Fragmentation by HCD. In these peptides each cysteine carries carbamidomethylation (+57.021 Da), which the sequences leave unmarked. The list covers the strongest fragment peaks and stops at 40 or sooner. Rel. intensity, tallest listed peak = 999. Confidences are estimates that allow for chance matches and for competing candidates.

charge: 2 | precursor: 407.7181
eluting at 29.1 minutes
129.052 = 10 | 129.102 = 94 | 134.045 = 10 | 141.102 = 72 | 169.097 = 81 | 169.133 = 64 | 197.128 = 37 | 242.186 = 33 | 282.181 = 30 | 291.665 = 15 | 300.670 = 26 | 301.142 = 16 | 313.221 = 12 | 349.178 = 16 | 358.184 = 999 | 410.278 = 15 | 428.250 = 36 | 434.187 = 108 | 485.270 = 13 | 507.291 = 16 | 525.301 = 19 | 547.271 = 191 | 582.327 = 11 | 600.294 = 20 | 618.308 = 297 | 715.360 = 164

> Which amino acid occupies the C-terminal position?
Aspartate, symbol D.

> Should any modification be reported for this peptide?
No.

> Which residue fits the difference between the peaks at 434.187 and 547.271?
Observed difference: 113.084. Matching residue: leucine or isoleucine (L/I). Residue mass: 113.084.

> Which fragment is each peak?
134.05 [y1 +D] | 434.19 [y4 +KDG] | 547.27 [y5 +L] | 618.31 [y6 +A] | 715.36 [y7 +P] | 358.18 [y7 2+] | 197.13 [b2 +VP] | 600.29 [y6-H2O] | 301.14 [y6-NH3 2+] | 349.18 [y7-H2O 2+] | 169.13 [a2] | 141.10 [int. PA-CO] | 169.10 [int. PA] | 242.19 [int. LK] | 282.18 [int. PAL] | 313.22 [int. ALK] | 410.28 [int. PALK] | 428.25 [int. ALKD] | 525.30 [int. PALKD] | 582.33 [int. PALKDG]

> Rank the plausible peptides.
VPALKDGD
Reliability: very strong, 99%
Alternatives: none